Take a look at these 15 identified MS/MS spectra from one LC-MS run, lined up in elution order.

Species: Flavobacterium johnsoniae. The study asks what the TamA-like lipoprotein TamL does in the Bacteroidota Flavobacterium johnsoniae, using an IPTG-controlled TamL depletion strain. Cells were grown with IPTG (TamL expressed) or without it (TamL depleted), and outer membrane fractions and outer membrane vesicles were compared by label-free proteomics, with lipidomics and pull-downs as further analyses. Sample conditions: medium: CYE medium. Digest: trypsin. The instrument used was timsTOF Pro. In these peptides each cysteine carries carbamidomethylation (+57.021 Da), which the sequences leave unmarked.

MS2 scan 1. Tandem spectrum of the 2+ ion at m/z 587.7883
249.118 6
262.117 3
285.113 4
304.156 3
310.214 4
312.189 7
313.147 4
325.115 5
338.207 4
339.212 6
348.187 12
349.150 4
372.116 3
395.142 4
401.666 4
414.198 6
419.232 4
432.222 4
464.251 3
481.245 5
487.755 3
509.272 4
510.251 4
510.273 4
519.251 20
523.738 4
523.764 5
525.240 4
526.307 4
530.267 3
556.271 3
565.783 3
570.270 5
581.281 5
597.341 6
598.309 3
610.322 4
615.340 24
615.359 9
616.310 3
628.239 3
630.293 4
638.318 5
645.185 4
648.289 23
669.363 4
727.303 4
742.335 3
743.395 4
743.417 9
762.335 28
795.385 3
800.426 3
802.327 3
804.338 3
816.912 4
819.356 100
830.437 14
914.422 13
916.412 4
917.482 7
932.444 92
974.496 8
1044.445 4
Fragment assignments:
| m/z | ion |
|---|---|
| 819.356 | y7+ |
| 932.444 | y8+ |
| 762.335 | y6+ |
| 648.289 | y5+ |
| 519.251 | y4+ |
| 914.422 | y8-H2O+ |
| 414.198 | internal IGNE |
| 638.318 | b6-H2O+ |
| 401.666 | y7-NH3++ |
| 338.207 | b3-H2O+ |
| 510.251 | b5-NH3+ |
| 432.222 | y3+ |
| 630.293 | y5-H2O+ |
| 509.272 | b5-H2O+ |
| 802.327 | y7-NH3+ |
| 304.156 | y2+ |
Match: EIIGNESQER
Estimated probability: 0.99
Could also be: none
Theoretical neutral mass: 1173.5626 Da
Neutral mass: 1173.562 Da

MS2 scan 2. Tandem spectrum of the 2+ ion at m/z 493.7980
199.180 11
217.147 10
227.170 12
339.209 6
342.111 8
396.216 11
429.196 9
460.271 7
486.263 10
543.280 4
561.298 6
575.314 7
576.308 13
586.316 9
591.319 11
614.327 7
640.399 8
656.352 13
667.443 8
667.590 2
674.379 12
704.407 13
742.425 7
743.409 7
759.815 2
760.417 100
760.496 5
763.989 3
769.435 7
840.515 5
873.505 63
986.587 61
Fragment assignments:
| m/z | ion |
|---|---|
| 760.417 | y7+ |
| 873.505 | y8+ |
| 986.587 | p+ |
| 199.180 | a2+ |
| 429.196 | internal DIEA |
| 640.399 | b6+ |
| 575.314 | y5+ |
| 460.271 | y4+ |
| 769.435 | b7+ |
Match: LIGKDIEAK
Estimated probability: 0.99
Could also be: none
Theoretical neutral mass: 985.5808 Da
Neutral mass: 985.581 Da

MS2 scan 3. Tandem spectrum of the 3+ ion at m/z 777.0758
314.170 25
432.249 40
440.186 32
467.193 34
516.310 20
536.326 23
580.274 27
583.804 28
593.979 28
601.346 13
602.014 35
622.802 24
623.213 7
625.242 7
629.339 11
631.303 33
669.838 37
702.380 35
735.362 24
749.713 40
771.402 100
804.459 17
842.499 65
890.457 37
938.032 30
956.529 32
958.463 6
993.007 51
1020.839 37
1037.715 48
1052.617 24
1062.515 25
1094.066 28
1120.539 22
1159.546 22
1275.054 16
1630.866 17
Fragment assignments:
| m/z | ion |
|---|---|
| 771.402 | p-NH3+++ |
| 842.499 | y8+ |
| 993.007 | b19++ |
| 432.249 | y4+ |
| 890.457 | b17-NH3++ |
| 956.529 | y9+ |
| 580.274 | b11++ |
| 735.362 | b14-H2O++ |
| 1052.617 | y10-NH3+ |
| 1159.546 | b11+ |
| 629.339 | b6+ |
Match: RTGTNVAGCELTLNPVITSPTK
Estimated probability: 0.90
Could also be: none
Theoretical neutral mass: 2328.2107 Da
Neutral mass: 2328.206 Da

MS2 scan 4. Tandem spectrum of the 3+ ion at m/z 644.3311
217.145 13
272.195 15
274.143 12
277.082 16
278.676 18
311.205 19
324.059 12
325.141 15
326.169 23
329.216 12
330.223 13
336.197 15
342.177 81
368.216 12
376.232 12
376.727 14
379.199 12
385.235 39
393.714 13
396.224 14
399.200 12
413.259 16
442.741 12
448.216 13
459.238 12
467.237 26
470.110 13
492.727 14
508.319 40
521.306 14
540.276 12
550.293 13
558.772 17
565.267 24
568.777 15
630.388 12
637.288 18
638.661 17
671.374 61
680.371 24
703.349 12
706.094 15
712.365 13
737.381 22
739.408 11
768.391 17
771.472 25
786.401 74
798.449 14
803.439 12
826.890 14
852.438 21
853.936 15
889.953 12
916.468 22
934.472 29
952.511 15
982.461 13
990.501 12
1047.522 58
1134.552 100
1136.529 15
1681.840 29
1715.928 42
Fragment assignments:
| m/z | ion |
|---|---|
| 1134.552 | y10+ |
| 342.177 | b3+ |
| 786.401 | y6+ |
| 671.374 | y5+ |
| 1047.522 | y9+ |
| 508.319 | y4+ |
| 467.237 | y7++ |
| 680.371 | b7-H2O+ |
| 916.468 | y17++ |
| 768.391 | y6-H2O+ |
| 558.772 | y10-H2O++ |
| 638.661 | p-NH3+++ |
| 336.197 | y5++ |
| 990.501 | y8+ |
| 399.200 | internal NQVG |
| 274.143 | internal SVS |
Match: VNQVGLSVSGGFDYFITK
Estimated probability: 0.90
Could also be: none
Theoretical neutral mass: 1929.9836 Da
Neutral mass: 1929.971 Da

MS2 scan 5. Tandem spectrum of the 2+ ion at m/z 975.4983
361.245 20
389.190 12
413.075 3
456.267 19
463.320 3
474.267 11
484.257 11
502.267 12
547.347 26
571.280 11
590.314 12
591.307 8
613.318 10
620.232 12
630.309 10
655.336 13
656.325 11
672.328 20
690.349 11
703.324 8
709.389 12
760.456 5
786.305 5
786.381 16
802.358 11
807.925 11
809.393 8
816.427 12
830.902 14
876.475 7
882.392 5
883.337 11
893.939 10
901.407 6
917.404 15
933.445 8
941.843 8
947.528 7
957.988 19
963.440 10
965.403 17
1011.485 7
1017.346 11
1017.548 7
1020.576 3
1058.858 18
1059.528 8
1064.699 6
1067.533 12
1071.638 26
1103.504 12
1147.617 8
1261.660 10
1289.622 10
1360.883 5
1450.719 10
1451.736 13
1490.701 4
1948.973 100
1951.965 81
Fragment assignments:
| m/z | ion |
|---|---|
| 547.347 | y5+ |
| 361.245 | y3+ |
| 672.328 | b7-H2O+ |
| 786.381 | b8-H2O+ |
| 389.190 | b4+ |
| 502.267 | b5+ |
| 571.280 | b6-H2O+ |
| 690.349 | b7+ |
| 484.257 | b5-H2O+ |
| 933.445 | b9+ |
| 1017.548 | y10+ |
| 760.456 | y7+ |
| 1490.701 | b15+ |
Match: GMISLSTNEAADNVSVTLK
Estimated probability: 0.90
Could also be: none
Theoretical neutral mass: 1948.9776 Da
Neutral mass: 1948.982 Da

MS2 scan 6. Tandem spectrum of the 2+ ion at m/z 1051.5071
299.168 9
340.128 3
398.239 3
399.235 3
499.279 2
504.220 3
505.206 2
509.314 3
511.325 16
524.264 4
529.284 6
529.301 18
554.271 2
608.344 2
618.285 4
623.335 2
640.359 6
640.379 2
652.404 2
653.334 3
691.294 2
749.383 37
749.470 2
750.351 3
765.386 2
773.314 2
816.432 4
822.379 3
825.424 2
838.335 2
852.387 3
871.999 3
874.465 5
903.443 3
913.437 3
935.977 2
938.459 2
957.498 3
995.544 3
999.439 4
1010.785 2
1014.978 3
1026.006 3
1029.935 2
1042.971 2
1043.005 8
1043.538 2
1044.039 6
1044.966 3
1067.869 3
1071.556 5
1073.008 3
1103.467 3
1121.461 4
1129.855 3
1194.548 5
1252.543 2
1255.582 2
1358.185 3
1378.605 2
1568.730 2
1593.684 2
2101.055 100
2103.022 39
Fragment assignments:
| m/z | ion |
|---|---|
| 749.383 | y6+ |
| 511.325 | b5+ |
| 299.168 | b3+ |
| 1043.005 | p-NH3++ |
| 640.359 | b6+ |
| 398.239 | b4+ |
| 623.335 | b6-NH3+ |
| 938.459 | b9-H2O+ |
Match: NALVLESDNSFYPNYEVK
Estimated probability: 0.90
Could also be: none
Theoretical neutral mass: 2101.0004 Da
Neutral mass: 2101.000 Da

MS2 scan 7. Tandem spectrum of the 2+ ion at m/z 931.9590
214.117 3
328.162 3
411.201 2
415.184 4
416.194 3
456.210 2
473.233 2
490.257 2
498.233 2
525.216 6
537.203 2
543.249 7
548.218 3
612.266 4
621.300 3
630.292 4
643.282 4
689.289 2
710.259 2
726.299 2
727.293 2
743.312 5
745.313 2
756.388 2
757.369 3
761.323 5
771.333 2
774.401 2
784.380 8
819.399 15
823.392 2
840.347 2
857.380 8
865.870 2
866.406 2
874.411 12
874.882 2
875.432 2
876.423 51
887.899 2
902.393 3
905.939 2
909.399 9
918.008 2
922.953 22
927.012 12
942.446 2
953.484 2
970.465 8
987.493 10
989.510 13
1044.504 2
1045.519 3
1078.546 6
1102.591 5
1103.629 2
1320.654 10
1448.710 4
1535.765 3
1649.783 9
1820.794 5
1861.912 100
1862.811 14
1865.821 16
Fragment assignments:
| m/z | ion |
|---|---|
| 876.423 | y8+ |
| 922.953 | p-H2O++ |
| 819.399 | y7+ |
| 989.510 | y9+ |
| 874.411 | b9+ |
| 987.493 | b10+ |
| 1320.654 | y12+ |
| 1649.783 | y16+ |
| 857.380 | b9-NH3+ |
| 970.465 | b10-NH3+ |
| 543.249 | b6+ |
| 743.312 | b8-H2O+ |
| 1102.591 | y10+ |
| 761.323 | b8+ |
| 612.266 | b7-H2O+ |
| 1448.710 | y14+ |
| 630.292 | b7+ |
| 328.162 | b3+ |
| 621.300 | y5+ |
| 1535.765 | y15+ |
| 214.117 | b2+ |
| 1044.504 | b11+ |
| 490.257 | y4+ |
| 473.233 | y4-NH3+ |
Match: NVNSGASMLLGPTMDSLR
Estimated probability: 0.99
Could also be: none
Theoretical neutral mass: 1861.9026 Da
Neutral mass: 1861.903 Da

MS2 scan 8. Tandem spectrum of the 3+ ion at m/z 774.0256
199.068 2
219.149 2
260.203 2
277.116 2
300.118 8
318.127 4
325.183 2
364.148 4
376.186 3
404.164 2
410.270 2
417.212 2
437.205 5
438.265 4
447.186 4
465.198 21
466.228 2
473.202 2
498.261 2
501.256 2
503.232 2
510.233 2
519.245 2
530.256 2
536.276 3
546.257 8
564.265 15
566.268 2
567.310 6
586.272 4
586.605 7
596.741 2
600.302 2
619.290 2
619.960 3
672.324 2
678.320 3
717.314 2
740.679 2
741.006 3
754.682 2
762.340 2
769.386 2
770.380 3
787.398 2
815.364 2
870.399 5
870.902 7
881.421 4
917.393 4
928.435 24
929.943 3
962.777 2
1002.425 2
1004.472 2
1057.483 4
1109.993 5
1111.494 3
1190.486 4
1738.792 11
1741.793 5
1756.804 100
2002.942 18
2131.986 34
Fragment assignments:
| m/z | ion |
|---|---|
| 1756.804 | y14+ |
| 2131.986 | y17+ |
| 928.435 | y15++ |
| 465.198 | b4+ |
| 2002.942 | y16+ |
| 564.265 | b5+ |
| 1738.792 | y14-H2O+ |
| 300.118 | b3-H2O+ |
| 546.257 | b5-H2O+ |
| 870.902 | y14-NH3++ isotope |
| 567.310 | internal PLNLE |
| 1109.993 | y18++ |
| 437.205 | a4+ |
| 870.399 | y14-NH3++ |
| 318.127 | b3+ |
| 1057.483 | y17-H2O++ |
| 447.186 | b4-H2O+ |
| 1190.486 | y9+ |
| 364.148 | internal SEF |
| 917.393 | y6+ |
| 376.186 | internal EFV |
| 325.183 | internal PLN |
| 277.116 | internal EF |
Match: TSEFVPLNLESDAFCHYYK
Estimated probability: 0.90
Could also be: none
Theoretical neutral mass: 2319.0518 Da
Neutral mass: 2319.055 Da

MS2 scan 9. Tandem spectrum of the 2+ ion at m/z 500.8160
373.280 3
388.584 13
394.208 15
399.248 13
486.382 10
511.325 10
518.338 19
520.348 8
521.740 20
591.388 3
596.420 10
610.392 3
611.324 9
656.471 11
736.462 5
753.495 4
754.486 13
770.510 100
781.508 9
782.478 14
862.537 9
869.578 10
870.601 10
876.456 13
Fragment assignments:
| m/z | ion |
|---|---|
| 770.510 | y7+ |
| 656.471 | y6+ |
| 869.578 | y8+ |
| 611.324 | b6-NH3+ |
| 753.495 | y7-NH3+ |
| 373.280 | y3+ |
Match: MVNLGLLIK
Estimated probability: 0.99
Could also be: none
Theoretical neutral mass: 999.6151 Da
Neutral mass: 999.617 Da

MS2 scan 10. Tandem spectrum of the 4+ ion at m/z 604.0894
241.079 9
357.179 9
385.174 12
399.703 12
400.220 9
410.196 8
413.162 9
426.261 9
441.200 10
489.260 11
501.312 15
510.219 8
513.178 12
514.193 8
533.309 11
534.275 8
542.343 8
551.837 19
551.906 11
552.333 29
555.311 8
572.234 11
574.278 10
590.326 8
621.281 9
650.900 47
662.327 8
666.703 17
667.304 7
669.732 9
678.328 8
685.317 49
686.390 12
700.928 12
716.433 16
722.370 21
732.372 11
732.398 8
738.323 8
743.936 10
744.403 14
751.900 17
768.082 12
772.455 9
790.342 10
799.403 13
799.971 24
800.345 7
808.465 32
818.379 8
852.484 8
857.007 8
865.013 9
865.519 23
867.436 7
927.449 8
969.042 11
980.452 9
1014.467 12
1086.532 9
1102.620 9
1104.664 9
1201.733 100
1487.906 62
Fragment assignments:
| m/z | ion |
|---|---|
| 1201.733 | y11+ |
| 685.317 | b7+ |
| 650.900 | y12++ |
| 808.465 | y15++ |
| 799.971 | y15-NH3++ |
| 551.837 | y10++ |
| 716.433 | y6+ |
| 501.312 | y9++ |
| 686.390 | y19+++ |
| 1014.467 | b10+ |
| 357.179 | b4+ |
| 865.013 | y16++ |
| 410.196 | b5-H2O+ |
| 542.343 | y4-H2O+ |
| 927.449 | b9+ |
| 667.304 | b7-H2O+ |
Match: LAGDAQELESVVVTTALGVKREK
Estimated probability: 0.90
Could also be: none
Theoretical neutral mass: 2412.3224 Da
Neutral mass: 2412.328 Da

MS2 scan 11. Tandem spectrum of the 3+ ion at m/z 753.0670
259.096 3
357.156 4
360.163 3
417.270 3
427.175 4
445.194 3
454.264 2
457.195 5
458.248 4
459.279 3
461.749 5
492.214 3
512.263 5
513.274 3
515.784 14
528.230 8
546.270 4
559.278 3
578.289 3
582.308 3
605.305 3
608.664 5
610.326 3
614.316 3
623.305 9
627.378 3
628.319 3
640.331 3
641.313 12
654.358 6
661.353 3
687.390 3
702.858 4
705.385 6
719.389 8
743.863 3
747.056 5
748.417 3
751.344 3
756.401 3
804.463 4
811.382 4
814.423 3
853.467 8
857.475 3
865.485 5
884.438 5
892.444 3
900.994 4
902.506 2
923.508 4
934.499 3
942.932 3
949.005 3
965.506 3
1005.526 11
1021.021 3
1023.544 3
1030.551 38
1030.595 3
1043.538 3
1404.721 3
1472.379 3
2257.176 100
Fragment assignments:
| m/z | ion |
|---|---|
| 2257.176 | p+ |
| 1030.551 | y9+ |
| 515.784 | y9++ |
| 641.313 | b6+ |
| 623.305 | b6-H2O+ |
| 853.467 | b8+ |
| 528.230 | b5+ |
| 705.385 | y6+ |
| 747.056 | p-H2O+++ |
| 457.195 | b4+ |
| 865.485 | y15++ |
| 900.994 | y16++ |
| 702.858 | y12++ |
| 804.463 | y7+ |
| 458.248 | y8-H2O++ |
| 1021.021 | y18-H2O++ |
| 965.506 | y17++ |
| 1023.544 | b10-H2O+ |
| 559.278 | y5-H2O+ |
| 687.390 | y6-H2O+ |
| 1404.721 | y12+ |
| 454.264 | internal PEVK |
Match: TPEEALIVSTWPEVKPFDAK
Estimated probability: 0.90
Could also be: none
Theoretical neutral mass: 2256.1678 Da
Neutral mass: 2256.179 Da

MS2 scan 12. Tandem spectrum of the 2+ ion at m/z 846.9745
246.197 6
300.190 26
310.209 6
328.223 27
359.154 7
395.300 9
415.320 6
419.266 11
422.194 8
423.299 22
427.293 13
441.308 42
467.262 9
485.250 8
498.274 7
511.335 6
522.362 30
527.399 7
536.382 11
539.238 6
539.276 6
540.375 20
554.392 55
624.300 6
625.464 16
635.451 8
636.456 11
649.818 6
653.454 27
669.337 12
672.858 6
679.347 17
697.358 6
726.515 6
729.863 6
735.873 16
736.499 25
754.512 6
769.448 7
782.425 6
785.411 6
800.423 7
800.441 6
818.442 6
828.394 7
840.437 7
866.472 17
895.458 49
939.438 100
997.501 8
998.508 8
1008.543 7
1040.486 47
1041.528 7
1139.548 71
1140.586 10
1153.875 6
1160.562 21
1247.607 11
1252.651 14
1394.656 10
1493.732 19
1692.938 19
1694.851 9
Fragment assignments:
| m/z | ion |
|---|---|
| 939.438 | y8+ |
| 1139.548 | y10+ |
| 554.392 | b5+ |
| 1040.486 | y9+ |
| 441.308 | b4+ |
| 328.223 | b3+ |
| 653.454 | b6+ |
| 736.499 | b7-H2O+ |
| 423.299 | b4-H2O+ |
| 1692.938 | p+ |
| 625.464 | a6+ |
| 1252.651 | y11+ |
| 427.293 | internal TILV |
| 536.382 | b5-H2O+ |
| 635.451 | b6-H2O+ |
| 754.512 | b7+ |
| 310.209 | b3-H2O+ |
| 726.515 | a7+ |
Match: LITILVTPFTTCSAR
Estimated probability: 0.90
Could also be: none
Theoretical neutral mass: 1691.9280 Da
Neutral mass: 1691.934 Da
Probably co-isolated: SLVFSYMGFETSVVK (2+, m/z 847.43): b3+ 300.190, b6+ 697.358, b7+ 828.394, y9+ 997.501, y10+ 1160.562, y11+ 1247.607, y13+ 1493.732

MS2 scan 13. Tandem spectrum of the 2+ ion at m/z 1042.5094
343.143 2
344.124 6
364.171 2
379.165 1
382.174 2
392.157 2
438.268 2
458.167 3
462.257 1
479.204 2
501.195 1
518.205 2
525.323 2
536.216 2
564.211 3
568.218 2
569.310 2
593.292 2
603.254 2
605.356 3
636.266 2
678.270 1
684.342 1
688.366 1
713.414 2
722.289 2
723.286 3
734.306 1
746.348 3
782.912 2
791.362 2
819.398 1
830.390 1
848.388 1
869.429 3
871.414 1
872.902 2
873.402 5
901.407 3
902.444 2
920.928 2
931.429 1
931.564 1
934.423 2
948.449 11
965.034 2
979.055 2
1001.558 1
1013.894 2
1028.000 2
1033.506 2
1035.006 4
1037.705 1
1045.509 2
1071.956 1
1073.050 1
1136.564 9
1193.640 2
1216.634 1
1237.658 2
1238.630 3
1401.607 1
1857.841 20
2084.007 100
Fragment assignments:
| m/z | ion |
|---|---|
| 2084.007 | p+ |
| 1857.841 | y17+ |
| 948.449 | b9+ |
| 1136.564 | y10+ |
| 343.143 | internal GGPM |
| 593.292 | y5+ |
| 438.268 | b5+ |
| 1045.509 | b10+ |
| 1033.506 | p-H2O++ |
| 569.310 | b6+ |
| 684.342 | b7+ |
| 462.257 | y4+ |
Match: LIGGPMDYTPGIFEMDISK
Estimated probability: 0.90
Could also be: none
Theoretical neutral mass: 2083.0006 Da
Neutral mass: 2083.004 Da

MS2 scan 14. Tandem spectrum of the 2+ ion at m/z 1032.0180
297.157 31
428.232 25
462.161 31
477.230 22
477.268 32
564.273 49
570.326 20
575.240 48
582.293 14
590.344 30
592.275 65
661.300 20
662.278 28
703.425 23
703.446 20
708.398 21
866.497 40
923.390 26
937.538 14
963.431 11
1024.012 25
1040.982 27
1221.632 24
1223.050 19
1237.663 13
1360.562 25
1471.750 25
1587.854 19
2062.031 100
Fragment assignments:
| m/z | ion |
|---|---|
| 592.275 | b5+ |
| 575.240 | b5-NH3+ |
| 866.497 | y7+ |
| 477.268 | y4+ |
| 462.161 | b4-NH3+ |
| 590.344 | y5+ |
| 662.278 | b6-NH3+ |
| 923.390 | b8-NH3+ |
| 1471.750 | y12+ |
| 703.425 | y6+ |
| 661.300 | b6-H2O+ |
| 937.538 | y8+ |
| 1237.663 | y10+ |
Match: SYNNLSFNWAYLLTTQK
Estimated probability: 0.90
Could also be: none
Theoretical neutral mass: 2062.0160 Da
Neutral mass: 2062.021 Da

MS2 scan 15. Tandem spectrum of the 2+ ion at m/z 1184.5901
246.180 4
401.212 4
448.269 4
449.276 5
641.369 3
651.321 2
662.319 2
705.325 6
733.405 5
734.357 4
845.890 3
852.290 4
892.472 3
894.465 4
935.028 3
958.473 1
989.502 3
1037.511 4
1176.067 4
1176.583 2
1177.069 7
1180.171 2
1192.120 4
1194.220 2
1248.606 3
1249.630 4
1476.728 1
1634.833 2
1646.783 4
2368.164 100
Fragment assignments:
| m/z | ion |
|---|---|
| 2368.164 | p+ |
| 705.325 | b6-NH3+ |
| 733.405 | y7+ |
| 246.180 | y2+ |
| 1037.511 | y20++ |
| 1176.067 | p-NH3++ |
| 448.269 | y4+ |
| 1248.606 | y12+ |
| 892.472 | b8+ |
| 1476.728 | y14+ |
Match: FFAENLGILDNNTADDAVTTVK
Estimated probability: 0.90
Could also be: none
Theoretical neutral mass: 2367.1594 Da
Neutral mass: 2367.166 Da